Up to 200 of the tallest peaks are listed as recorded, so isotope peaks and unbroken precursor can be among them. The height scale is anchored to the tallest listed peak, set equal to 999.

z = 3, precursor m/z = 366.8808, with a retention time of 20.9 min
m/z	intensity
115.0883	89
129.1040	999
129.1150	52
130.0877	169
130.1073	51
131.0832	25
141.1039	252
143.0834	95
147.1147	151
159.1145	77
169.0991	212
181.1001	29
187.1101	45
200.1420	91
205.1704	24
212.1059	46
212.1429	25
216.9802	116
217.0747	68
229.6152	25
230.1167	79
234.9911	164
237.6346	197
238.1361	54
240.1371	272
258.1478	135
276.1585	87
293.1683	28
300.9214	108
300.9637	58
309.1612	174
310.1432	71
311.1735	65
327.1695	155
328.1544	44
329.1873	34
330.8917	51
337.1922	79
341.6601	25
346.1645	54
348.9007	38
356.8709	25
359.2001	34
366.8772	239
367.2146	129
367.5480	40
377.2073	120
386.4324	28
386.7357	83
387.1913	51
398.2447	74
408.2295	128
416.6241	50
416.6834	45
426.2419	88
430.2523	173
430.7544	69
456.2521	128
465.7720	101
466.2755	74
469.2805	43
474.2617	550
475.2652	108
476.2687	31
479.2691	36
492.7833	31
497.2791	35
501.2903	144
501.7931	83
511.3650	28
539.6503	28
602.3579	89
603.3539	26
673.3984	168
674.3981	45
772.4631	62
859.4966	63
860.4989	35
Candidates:
1. PAASVAKPTEK	high
Modifications: none; Calculated monoisotopic mass: 1097.6081 Da; Matched intensity: 78%; Observed mass: 1097.621 Da
Interpreted peaks: 129.1040 -> y1-H2O; 474.2617 -> y4; 240.1371 -> b3; 141.1039 -> a2; 169.0991 -> b2; 237.6346 -> y4 2+; 309.1612 -> b4-H2O; 430.2523 -> y8 2+; 130.0877 -> y1-NH3; 673.3984 -> y6; 327.1695 -> b4; 147.1147 -> y1; 501.2903 -> y10 2+; 258.1478 -> y2-H2O; 456.2521 -> y4-H2O; 408.2295 -> b5-H2O; 377.2073 -> y3; 475.2652 -> y4 iso1; 465.7720 -> y9 2+; 143.0834 -> int(AA); 200.1420 -> int(AK); 115.0883 -> int(AA-CO); 602.3579 -> y5; 426.2419 -> b5; 276.1585 -> y2; 501.7931 -> y10 2+ iso1; 386.7357 -> y7 2+; 230.1167 -> int(AAS); 159.1145 -> int(SV-CO); 466.2755 -> y9 2+ iso1; 398.2447 -> a5; 310.1432 -> int(PTE-H2O); 430.7544 -> y8 2+ iso1; 859.4966 -> y8; 772.4631 -> y7; 238.1361 -> y4 2+ iso1; 130.1073 -> y1-H2O iso1; 212.1059 -> int(AAS-H2O); 674.3981 -> y6 iso1; 187.1101 -> int(SV); 328.1544 -> int(PTE); 469.2805 -> a6; 479.2691 -> b6-H2O; 860.4989 -> y8 iso1; 497.2791 -> b6; 329.1873 -> int(AASV); 359.2001 -> y3-H2O; 476.2687 -> y4 iso2; 293.1683 -> y5-NH3 2+; 212.1429 -> a3

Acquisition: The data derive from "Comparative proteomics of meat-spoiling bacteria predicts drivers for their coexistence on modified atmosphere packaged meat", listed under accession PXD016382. Recorded for this sample: material: bacterial cells; medium: meat simulation medium; time: exponential growth phase. Digestion protease: trypsin. MS instrument: Q Exactive HF-X | fragmentation: HCD.